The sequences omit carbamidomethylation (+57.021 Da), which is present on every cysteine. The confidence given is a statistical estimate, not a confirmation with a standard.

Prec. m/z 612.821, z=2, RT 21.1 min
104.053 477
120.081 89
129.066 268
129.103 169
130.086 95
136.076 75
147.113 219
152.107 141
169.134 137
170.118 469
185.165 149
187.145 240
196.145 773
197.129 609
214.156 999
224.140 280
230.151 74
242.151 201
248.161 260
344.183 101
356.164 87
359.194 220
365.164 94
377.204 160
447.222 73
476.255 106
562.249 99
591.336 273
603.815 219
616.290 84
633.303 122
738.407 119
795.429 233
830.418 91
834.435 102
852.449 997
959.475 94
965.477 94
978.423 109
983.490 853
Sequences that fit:
- QIMGGFK(hib)ETK 0.90
Calculated mass: 1223.6220 Da; Intensity explained: 67%; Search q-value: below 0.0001; From protein: Protein kinase C and casein kinase substrate in neurons protein 1 (Pacsin1, Q61644); Protein's organism: Mus musculus; Measured neutral mass: 1223.627 Da; Stretches of unproven order: Q1-I2
Explained peaks: 104.053 -> immonium M, 120.081 -> immonium F, 129.103 -> y_1-H2O, 130.086 -> y_1-NH3, 147.113 -> y_1, 214.156 -> a_2, 224.140 -> b_2-H2O, 230.151 -> y_2-H2O, 242.151 -> b_2, 248.161 -> y_2, 344.183 -> int. K(hib)E, 356.164 -> b_3-NH3, 359.194 -> y_3-H2O, 377.204 -> y_3, 476.255 -> int. GGFK(hib), 591.336 -> y_4, 603.815 -> precursor-H2O^2, 616.290 -> b_6-H2O, 738.407 -> y_5, 795.429 -> y_6, 830.418 -> b_7-H2O, 834.435 -> y_7-H2O, 852.449 -> y_7, 959.475 -> b_8-H2O, 965.477 -> y_8-H2O, 983.490 -> y_8

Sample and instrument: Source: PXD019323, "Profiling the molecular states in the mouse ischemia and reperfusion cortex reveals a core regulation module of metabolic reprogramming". The sample under study is from Mus musculus. Digestion enzyme: trypsin. MS2 spectra: HCD, acquired on Q Exactive Plus.